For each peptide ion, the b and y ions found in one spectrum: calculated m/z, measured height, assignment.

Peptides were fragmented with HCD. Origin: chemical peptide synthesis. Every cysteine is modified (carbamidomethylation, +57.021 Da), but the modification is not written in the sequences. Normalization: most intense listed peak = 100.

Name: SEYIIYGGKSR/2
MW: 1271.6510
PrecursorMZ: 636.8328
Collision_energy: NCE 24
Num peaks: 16
175.1190 8 y1
217.0819 25 b2
262.1510 7 y2
380.1452 74 b3
447.2638 22 y8²⁺
447.2674 22 y4
493.2293 56 b4
504.2889 50 y5
528.7955 63 y9²⁺
593.3168 10 y10²⁺
606.3134 27 b5
667.3522 100 y6
769.3767 18 b6
780.4363 89 y7
893.5203 23 y8
1056.5836 11 y9

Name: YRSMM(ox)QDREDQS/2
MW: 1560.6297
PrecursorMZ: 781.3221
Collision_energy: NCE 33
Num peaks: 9
320.1717 6 b2
538.2442 8 b4
542.7368 6 b8²⁺
607.2581 8 b9²⁺
634.2791 36 y5
664.7715 100 b10²⁺
728.8008 14 b11²⁺
928.3652 15 b7
1242.4725 7 y10

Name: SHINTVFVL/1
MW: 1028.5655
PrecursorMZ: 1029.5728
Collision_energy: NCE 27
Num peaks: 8
225.0982 49 b2
338.1823 56 b3
452.2252 38 b4
553.2729 49 b5
652.3413 97 b6
692.3978 3 y6
799.4097 100 b7
898.4781 93 b8

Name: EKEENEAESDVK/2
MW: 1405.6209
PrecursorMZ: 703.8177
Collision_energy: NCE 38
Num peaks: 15
147.1128 97 y1
246.1812 100 y2
258.1448 29 b2
361.2082 15 y3
387.1874 39 b3
448.2402 45 y4
480.2013 9 b8²⁺
577.2828 22 y5
639.2964 16 y11²⁺
648.3199 45 y6
777.3625 17 y7
891.4054 36 y8
1020.4480 31 y9
1149.4906 38 y10
1161.4542 15 b10

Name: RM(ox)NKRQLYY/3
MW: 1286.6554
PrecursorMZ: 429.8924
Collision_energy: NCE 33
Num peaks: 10
182.0812 100 y1
304.1438 2 b2
345.1445 18 y2
351.6950 23 b5²⁺
415.7243 53 b6²⁺
418.1867 4 b3
472.2664 63 b7²⁺
546.2817 4 b4
553.7980 50 b8²⁺
742.3882 3 y5